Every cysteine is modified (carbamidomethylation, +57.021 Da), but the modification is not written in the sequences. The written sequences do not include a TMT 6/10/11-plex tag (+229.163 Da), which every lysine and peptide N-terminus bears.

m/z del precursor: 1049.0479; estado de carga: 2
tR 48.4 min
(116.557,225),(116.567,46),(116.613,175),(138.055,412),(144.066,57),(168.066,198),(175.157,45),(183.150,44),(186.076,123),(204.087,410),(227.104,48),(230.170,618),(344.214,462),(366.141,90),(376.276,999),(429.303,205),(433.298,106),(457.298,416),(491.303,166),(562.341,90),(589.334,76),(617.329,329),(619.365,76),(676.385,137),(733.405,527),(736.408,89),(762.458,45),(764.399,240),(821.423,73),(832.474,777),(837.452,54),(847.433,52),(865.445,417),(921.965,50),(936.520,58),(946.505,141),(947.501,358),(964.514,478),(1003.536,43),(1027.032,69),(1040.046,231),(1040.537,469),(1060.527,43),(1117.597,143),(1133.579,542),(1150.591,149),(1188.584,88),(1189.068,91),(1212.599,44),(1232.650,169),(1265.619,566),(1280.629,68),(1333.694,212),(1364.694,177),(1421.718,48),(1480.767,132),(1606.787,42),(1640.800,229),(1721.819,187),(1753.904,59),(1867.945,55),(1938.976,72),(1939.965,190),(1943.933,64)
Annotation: 230.170 tag ion, 344.214 b1, 376.276 y1, 429.303 a2, 457.298 b2, 491.303 y2, 589.334 a3, 617.329 b3, 619.365 y3, 676.385 y4, 733.405 y5, 736.408 a4, 764.399 b4, 832.474 y6, 837.452 a5, 847.433 b5-H2O, 865.445 b5, 936.520 a6, 946.505 b6-H2O, 947.501 y7, 964.514 b6, 1040.046 parent-H2O^2, 1040.537 parent-NH3^2, 1133.579 y8, 1150.591 b7, 1232.650 y9, 1265.619 b8, 1333.694 y10, 1364.694 b9, 1421.718 b10, 1480.767 y11, 1606.787 b12, 1640.800 y12, 1721.819 b13
Peptide call: NICFTVWDVGGQDK
Estimated probability: 0.99
Modified residues: only the fixed ones; Chemical formula: C88[13C]8H147N21[15N]2O27S; Monoisotopic mass: 2096.0767 Da; Intensity explained: 75%; Precursor neutral mass: 2096.081 Da

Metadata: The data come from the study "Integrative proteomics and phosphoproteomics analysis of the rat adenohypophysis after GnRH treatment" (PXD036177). Organism: Rattus norvegicus. Sample details: material: adenohypophysis; multiplexed conditions: negative control and GnRH (gonadorelin) treated. Proteolysis: trypsin. Fragmentation by HCD; spectra measured on Q Exactive HF.